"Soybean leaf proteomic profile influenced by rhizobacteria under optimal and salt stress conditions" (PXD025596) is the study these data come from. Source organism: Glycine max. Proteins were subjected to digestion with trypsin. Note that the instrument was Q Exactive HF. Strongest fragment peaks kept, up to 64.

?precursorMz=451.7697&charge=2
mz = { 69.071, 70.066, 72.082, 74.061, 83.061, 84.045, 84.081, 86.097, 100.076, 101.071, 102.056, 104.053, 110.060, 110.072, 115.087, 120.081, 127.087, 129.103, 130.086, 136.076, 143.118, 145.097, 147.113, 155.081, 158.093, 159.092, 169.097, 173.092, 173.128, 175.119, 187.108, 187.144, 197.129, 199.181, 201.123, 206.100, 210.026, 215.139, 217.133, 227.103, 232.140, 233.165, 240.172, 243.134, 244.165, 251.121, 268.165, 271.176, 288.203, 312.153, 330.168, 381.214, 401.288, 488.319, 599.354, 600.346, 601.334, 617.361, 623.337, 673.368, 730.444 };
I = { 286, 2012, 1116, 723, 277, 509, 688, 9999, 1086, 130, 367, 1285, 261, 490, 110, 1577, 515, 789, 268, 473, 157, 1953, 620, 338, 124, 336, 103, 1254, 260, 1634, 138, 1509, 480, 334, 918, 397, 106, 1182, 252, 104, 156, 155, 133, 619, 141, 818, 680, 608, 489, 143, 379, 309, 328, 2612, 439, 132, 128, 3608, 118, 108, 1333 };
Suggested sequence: ATIESILR
Match confidence: near certain, 99%
Mass error: +1.7 ppm
Intensity explained: 67%
Observed mass: 901.525 Da
Residues whose order the peaks leave open: A1-T2
Assigned peaks: 175.119 -> y1 | 288.203 -> y2 | 401.288 -> y3 | 488.319 -> y4 | 617.361 -> y5 | 730.444 -> y6 | 173.092 -> b2 | 158.093 -> y1-NH3 | 271.176 -> y2-NH3 | 599.354 -> y5-H2O | 155.081 -> b2-H2O | 268.165 -> b3-H2O | 145.097 -> a2 | 173.128 -> internal SI-CO | 187.144 -> internal TI-CO | 197.129 -> internal TI-H2O | 201.123 -> internal SI | 215.139 -> internal TI | 243.134 -> internal IE | 312.153 -> internal IES-H2O | 330.168 -> internal IES | 74.061 -> immonium T | 84.045 -> immonium E-H2O | 86.097 -> immonium L/I | 102.056 -> immonium E